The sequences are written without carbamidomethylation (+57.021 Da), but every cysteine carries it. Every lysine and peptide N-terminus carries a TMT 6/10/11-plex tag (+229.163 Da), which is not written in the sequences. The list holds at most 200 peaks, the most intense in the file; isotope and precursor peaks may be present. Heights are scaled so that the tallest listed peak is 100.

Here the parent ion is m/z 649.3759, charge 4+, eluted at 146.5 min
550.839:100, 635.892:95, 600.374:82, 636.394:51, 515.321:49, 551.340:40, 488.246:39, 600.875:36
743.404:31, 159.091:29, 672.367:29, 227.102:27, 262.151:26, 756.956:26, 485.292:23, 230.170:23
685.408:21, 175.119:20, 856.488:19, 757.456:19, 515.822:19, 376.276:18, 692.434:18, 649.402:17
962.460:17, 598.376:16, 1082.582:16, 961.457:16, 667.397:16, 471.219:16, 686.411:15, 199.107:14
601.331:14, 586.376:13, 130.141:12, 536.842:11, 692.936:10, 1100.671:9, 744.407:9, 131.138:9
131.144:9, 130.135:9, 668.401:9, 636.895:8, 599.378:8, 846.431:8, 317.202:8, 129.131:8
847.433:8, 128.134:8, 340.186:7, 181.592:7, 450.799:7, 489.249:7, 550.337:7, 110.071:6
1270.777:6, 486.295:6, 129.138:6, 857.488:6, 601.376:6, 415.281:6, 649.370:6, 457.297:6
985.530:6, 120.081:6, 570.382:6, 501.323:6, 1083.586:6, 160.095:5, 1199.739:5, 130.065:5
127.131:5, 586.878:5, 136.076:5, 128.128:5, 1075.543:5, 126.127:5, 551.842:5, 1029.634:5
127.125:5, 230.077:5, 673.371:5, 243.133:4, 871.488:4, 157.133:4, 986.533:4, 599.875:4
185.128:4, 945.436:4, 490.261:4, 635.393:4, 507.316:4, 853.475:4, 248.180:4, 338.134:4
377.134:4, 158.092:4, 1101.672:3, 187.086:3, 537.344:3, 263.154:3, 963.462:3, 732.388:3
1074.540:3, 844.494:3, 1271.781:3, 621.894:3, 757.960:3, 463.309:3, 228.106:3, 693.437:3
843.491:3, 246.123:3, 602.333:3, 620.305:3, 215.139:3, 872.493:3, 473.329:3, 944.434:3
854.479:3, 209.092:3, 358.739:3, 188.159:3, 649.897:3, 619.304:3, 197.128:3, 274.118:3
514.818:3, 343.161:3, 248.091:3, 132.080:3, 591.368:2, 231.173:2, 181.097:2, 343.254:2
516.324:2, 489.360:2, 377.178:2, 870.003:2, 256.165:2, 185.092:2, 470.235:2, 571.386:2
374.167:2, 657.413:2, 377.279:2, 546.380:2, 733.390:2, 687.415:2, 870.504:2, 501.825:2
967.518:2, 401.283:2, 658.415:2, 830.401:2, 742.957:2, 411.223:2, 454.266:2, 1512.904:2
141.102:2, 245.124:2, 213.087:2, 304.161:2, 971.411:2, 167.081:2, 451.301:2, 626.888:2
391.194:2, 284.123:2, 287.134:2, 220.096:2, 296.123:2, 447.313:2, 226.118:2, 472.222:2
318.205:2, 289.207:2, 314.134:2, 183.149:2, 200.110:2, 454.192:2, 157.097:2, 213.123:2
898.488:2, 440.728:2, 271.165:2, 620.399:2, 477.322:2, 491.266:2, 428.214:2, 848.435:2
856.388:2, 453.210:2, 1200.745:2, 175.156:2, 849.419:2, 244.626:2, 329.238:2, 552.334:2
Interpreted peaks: 175.119 (y(1)), 304.161 (y(2)), 391.194 (y(3)), 488.246 (y(4)), 244.626 (y(4)(2+)), 601.331 (y(5)), 672.367 (y(6)), 743.404 (y(7)), 856.488 (y(8)), 985.530 (y(9)), 1082.582 (y(10)), 358.739 (b(2)(2+)), 415.281 (b(3)(2+)), 450.799 (b(4)(2+)), 1029.634 (b(5)), 515.321 (b(5)(2+)), 1100.671 (b(6)), 550.839 (b(6)(2+)), 1199.739 (b(7)), 600.374 (b(7)(2+)), 1270.777 (b(8)), 635.892 (b(8)(2+)), 692.434 (b(9)(2+)), 1512.904 (b(10)), 756.956 (b(10)(2+)), 870.003 (b(12)(2+)), 158.092 (y(1)-NH3), 287.134 (y(2)-NH3), 374.167 (y(3)-NH3), 470.235 (y(4)-H2O), 471.219 (y(4)-NH3), 967.518 (y(9)-H2O), 591.368 (b(7)-H2O(2+)), 626.888 (b(8)-H2O(2+)), 157.097 (PS-CO internal), 157.133 (LA-CO internal), 167.081 (PS-H2O internal), 185.092 (PS internal), 185.128 (LA internal), 199.107 (EP-CO internal), 209.092 (EP-H2O internal), 215.139 (EL-CO internal), 227.102 (EP internal), 243.133 (EL internal), 256.165 (LAA internal), 296.123 (PSE-H2O internal), 314.134 (PSE internal), 340.186 (LEP internal), 411.223 (ALEP internal), 230.170 (cleaved tag), 126.127 (reporter), 127.125 (reporter), 127.131 (reporter), 128.128 (reporter), 128.134 (reporter), 129.131 (reporter), 129.138 (reporter), 130.135 (reporter), 130.141 (reporter), 131.138 (reporter), 131.144 (reporter), 200.110 (EP-CO internal+i), 228.106 (EP internal+i), 231.173 (cleaved tag+i), 451.301 (b(4)(2+)+i), 472.222 (y(4)-NH3+i), 489.249 (y(4)+i), 515.822 (b(5)(2+)+i), 516.324 (b(5)(2+)+2i), 551.340 (b(6)(2+)+i), 551.842 (b(6)(2+)+2i), 600.875 (b(7)(2+)+i), 601.376 (b(7)(2+)+2i), 602.333 (y(5)+i), 636.394 (b(8)(2+)+i), 636.895 (b(8)(2+)+2i), 673.371 (y(6)+i), 692.936 (b(9)(2+)+i), 693.437 (b(9)(2+)+2i), 744.407 (y(7)+i), 757.456 (b(10)(2+)+i), 757.960 (b(10)(2+)+2i), 857.488 (y(8)+i), 870.504 (b(12)(2+)+i), 986.533 (y(9)+i), 1083.586 (y(10)+i), 1101.672 (b(6)+i), 1200.745 (b(7)+i), 1271.781 (b(8)+i)
Peptide: KELAEAVALEPELAALPSER
Posterior probability: 99%
Lower-ranked matches: none found
Molecular formula: C110[13C]8H198N26[15N]2O36
Error: +0.5 ppm
Explained intensity: 66%
Bonds covered: 18 of 19
Precursor neutral mass: 2593.474 Da
Order taken from the database: K1-E2

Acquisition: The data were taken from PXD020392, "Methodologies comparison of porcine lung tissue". The biological material was derived from Sus scrofa domesticus. Sample conditions: material: lung tissue; tmt mix: control and hydrogen sulfide inhalation lung samples; fraction: fraction 4. Proteolysis: trypsin. Mass spectrometer: Orbitrap Fusion Lumos. Fragmentation method: HCD.